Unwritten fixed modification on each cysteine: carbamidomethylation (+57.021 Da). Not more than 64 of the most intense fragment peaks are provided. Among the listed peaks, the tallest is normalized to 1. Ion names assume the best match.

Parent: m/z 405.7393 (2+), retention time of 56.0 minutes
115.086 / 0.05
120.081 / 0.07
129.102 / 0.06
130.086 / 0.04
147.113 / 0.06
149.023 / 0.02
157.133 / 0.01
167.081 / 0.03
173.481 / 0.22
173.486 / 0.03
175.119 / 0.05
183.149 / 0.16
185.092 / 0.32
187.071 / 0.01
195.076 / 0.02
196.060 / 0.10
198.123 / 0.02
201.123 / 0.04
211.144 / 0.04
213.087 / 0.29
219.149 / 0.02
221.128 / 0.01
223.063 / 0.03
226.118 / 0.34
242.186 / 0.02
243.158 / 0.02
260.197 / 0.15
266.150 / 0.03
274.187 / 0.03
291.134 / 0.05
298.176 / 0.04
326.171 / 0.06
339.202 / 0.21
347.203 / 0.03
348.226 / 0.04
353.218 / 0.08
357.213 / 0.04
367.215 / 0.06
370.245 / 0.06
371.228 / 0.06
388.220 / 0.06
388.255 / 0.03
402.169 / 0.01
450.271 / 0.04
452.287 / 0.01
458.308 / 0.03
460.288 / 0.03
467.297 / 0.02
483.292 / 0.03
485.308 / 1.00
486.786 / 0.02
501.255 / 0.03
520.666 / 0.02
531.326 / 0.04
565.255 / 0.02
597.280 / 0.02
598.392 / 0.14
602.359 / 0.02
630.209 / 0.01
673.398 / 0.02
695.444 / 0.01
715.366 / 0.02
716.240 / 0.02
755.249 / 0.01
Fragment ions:
y(1) +K	147.113
y(2) +L	260.197
y(3) +Q	388.255
y(4) +P	485.308
y(4)++	243.158
y(5) +I	598.392
y(6) +P	695.444
y(6)++	348.226
b(2) +DP	213.087
b(3) +I	326.171
y(1)-H2O	129.102
y(1)-NH3	130.086
y(2)-H2O	242.186
y(3)-H2O	370.245
y(3)-NH3	371.228
y(4)-H2O	467.297
b(2)-H2O	195.076
a(2)	185.092
a(3)	298.176
int. PI-CO	183.149
int. PQ-CO	198.123
int. PI	211.144
int. PQ	226.118
int. IPQ	339.202
int. IPQL	452.287
Proposed sequence: DPIPQLK
Confidence: 99%
Molecular formula: C37H63N9O11 | Calculated monoisotopic mass: 809.4647 Da | Bond coverage: 6 of 6 | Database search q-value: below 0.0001 | From protein: Pyruvate dehydrogenase E1 component subunit alpha (CHLRE_02g099850v5, A0A2K3E272) | Protein positions: 383-389 | Taxon: Chlamydomonas reinhardtii | Measured neutral mass: 809.464 Da | Order not shown by the fragments: none

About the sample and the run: The sample was sourced from Chlamydomonas reinhardtii. Soluble secretome of mating Chlamydomonas reinhardtii gametes (plus and minus mixed) was analysed to find proteases and cleaved extracellular matrix proteins such as pherophorins. Proteins were fractionated by SDS-PAGE gel slices and identified by LC-MS/MS. Runs are replicate secretome preparations without a comparison between conditions. Experimental condition: material: soluble secretome of mating gametes; extract: SDS-PAGE gel slice, tryptic digest. The proteins had been digested by trypsin. Note that the data were acquired on Orbitrap Fusion with HCD fragmentation.